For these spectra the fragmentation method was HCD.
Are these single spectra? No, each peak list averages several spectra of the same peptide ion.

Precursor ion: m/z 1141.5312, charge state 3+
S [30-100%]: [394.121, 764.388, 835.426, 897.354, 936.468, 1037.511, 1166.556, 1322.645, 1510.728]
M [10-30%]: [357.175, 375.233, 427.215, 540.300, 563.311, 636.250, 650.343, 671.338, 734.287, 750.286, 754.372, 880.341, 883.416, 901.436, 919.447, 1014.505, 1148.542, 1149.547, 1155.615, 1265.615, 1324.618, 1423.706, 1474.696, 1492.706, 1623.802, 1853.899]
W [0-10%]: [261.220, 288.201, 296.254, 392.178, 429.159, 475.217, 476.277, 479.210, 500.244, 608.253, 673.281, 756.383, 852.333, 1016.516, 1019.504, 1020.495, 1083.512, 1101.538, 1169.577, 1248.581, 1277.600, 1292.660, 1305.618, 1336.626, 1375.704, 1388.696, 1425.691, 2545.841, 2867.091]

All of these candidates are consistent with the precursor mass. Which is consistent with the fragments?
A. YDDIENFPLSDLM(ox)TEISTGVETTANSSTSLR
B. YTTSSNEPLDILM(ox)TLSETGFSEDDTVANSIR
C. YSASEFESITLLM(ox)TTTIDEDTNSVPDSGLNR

YDDIENFPLSDLM(ox)TEISTGVETTANSSTSLR, choice A.

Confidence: very strong, 99%
Ion assignments:
mz,ion
1166.556,y11
1037.511,y10
1510.728,y15
1322.645,y13
936.468,y9
835.426,y8
764.388,y7
394.121,b3
897.354,b7
1423.706,y14
1265.615,y12
650.343,y6
1492.706,y15-H2O
357.175,int IEN
1623.802,y16
1149.547,y11-NH3
563.311,y5
880.341,b7-NH3
750.286,b6
375.233,y3
919.447,y9-NH3
1853.899,y18
1148.542,y11-H2O
636.250,b5
1305.618,y13-NH3
476.277,y4
1020.495,y10-NH3
608.253,a5
288.201,y2
1019.504,y10-H2O
1248.581,y12-NH3